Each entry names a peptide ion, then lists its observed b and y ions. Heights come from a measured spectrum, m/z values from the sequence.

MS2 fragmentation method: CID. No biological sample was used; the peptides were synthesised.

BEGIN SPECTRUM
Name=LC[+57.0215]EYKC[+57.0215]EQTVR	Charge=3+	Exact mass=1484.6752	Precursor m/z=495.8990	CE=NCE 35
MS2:
* 175.119, 2 <y1>
* 188.121, 1 <y3++>
* 252.150, 1 <y4++>
* 274.122, 27 <b2>
* 274.187, 27 <y2>
* 347.665, 1 <b5++>
* 375.235, 10 <y3>
* 396.687, 4 <y6++>
* 403.165, 8 <b3>
* 427.680, 1 <b6++>
* 460.735, 8 <y7++>
* 503.294, 6 <y4>
* 542.266, 29 <y8++>
* 556.231, 4 <b8++>
* 566.228, 2 <b4>
* 606.755, 100 <b9++>
* 606.788, 100 <y9++>
* 632.336, 4 <y5>
* 686.803, 87 <y10++>
* 694.323, 1 <b5>
* 792.367, 5 <y6>
* 854.354, 1 <b6>
* 920.462, 1 <y7>
* 983.396, 1 <b7>
* 1083.525, 1 <y8>
* 1111.455, 1 <b8>
END SPECTRUM

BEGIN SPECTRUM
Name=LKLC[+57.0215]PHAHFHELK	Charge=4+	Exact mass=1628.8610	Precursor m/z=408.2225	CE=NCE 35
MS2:
* 121.597, 1 <b2++>
* 147.113, 8 <y1>
* 176.104, 2 <y4+++>
* 178.139, 1 <b3++>
* 195.123, 1 <y3++>
* 225.127, 3 <y5+++>
* 242.186, 10 <b2>
* 250.476, 1 <b6+++>
* 258.154, 3 <b4++>
* 260.197, 18 <y2>
* 263.653, 4 <y4++>
* 274.155, 14 <b7+++>
* 294.492, 4 <y7+++>
* 306.681, 2 <b5++>
* 319.841, 4 <b8+++>
* 337.187, 100 <y5++>
* 340.179, 3 <y8+++>
* 355.270, 5 <b3>
* 372.530, 14 <y9+++>
* 389.239, 21 <y3>
* 414.550, 6 <b10+++>
* 441.235, 8 <y7++>
* 457.564, 48 <b11+++>
* 463.568, 56 <y11+++>
* 479.258, 12 <b8++>
* 495.259, 10 <b12+++>
* 506.266, 43 <y12+++>
* 509.764, 13 <y8++>
* 515.301, 3 <b4>
* 526.298, 9 <y4>
* 558.291, 86 <y9++>
* 612.354, 2 <b5>
* 621.322, 6 <b10++>
* 638.306, 7 <y10++>
* 673.367, 3 <y5>
* 685.843, 8 <b11++>
* 694.848, 5 <y11++>
* 742.385, 1 <b12++>
* 749.413, 1 <b6>
* 758.896, 2 <y12++>
* 810.426, 1 <y6>
* 820.450, 1 <b7>
* 881.463, 2 <y7>
* 1018.522, 1 <y8>
* 1115.574, 1 <y9>
END SPECTRUM

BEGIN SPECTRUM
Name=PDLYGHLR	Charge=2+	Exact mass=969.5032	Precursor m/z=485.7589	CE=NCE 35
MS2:
* 175.119, 19 <y1>
* 213.087, 62 <b2>
* 241.645, 2 <y4++>
* 288.203, 14 <y2>
* 323.177, 3 <y5++>
* 326.171, 51 <b3>
* 379.719, 49 <y6++>
* 425.262, 17 <y3>
* 437.233, 25 <y7++>
* 482.283, 19 <y4>
* 489.234, 1 <b4>
* 546.256, 4 <b5>
* 645.347, 100 <y5>
* 683.315, 11 <b6>
* 758.431, 78 <y6>
* 796.399, 17 <b7>
* 873.458, 23 <y7>
END SPECTRUM